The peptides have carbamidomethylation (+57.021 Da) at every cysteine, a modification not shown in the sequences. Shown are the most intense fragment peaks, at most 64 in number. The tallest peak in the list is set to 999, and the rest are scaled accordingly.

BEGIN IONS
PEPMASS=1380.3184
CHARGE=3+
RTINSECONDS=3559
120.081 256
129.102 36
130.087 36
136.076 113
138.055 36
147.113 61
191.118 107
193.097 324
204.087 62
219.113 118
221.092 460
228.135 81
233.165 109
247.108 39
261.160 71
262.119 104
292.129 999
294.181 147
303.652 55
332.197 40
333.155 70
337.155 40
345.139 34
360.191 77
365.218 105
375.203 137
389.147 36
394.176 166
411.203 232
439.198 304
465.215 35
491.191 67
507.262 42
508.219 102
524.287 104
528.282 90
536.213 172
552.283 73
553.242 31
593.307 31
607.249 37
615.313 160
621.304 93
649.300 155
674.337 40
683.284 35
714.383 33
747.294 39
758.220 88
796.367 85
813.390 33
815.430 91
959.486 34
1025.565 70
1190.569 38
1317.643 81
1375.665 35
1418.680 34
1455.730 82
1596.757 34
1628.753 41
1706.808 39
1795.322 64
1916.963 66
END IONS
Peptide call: GYAFINFASFDASDAAIEAM(ox)NGQYLCNRPITVSYAFK [probable, 90%]
Modified residues: oxidation on M20; Molecular formula: C187H272N46O57S2; Mass error: +2.2 ppm; Share of listed intensity explained: 74%; Bond coverage: 15 of 36; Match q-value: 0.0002; Measured neutral mass: 4137.933 Da; Order taken from the database: G1-Y2, N6-F7, A8-N21, G22-L25, C26-R28, P29-I30
What each peak is: imm F 120.081, y1-H2O 129.102, y1-NH3 130.087, imm Y 136.076, y1 147.113, int. AF-CO 191.118, a2 193.097, int. AF 219.113, b2 221.092, int. IN 228.135, int. FI-CO 233.165, int. FI 261.160, int. NF 262.119, b3 292.129, y2 294.181, int. AFI 332.197, int. NFA 333.155, int. ASDA 345.139, y3 365.218, int. FIN 375.203, a4 411.203, b4 439.198, a5 524.287, y4 528.282, b5 552.283, y5 615.313, b6-NH3 649.300, y6 714.383, b7-NH3 796.367, b7 813.390, y7 815.430, y9 1025.565, y12 1455.730, y16 1916.963

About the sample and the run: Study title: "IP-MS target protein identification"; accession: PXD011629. Monoclonal antibodies were used to immunoprecipitate their target proteins from cell culture extracts, maize or zebrafish tissue lysates. The specific bands, identified by comparison with a negative antibody control on SDS-PAGE and Western blot, were excised and analysed by LC-MS/MS to identify the antigen. Antibody cross-linked to CNBr-activated Sepharose 4B, pull-down from membrane or nuclear extracts; target band excised from Coomassie-stained SDS-PAGE, in-gel digested; LC-MS/MS on Q Exactive or LTQ Orbitrap Velos. Experimental condition: material: SDS-PAGE gel band of immunoprecipitate; treatment: immunoprecipitation with monoclonal antibody; extract: antibody pull-down, in-gel digest. The proteins underwent trypsin digestion. Fragmentation technique: HCD.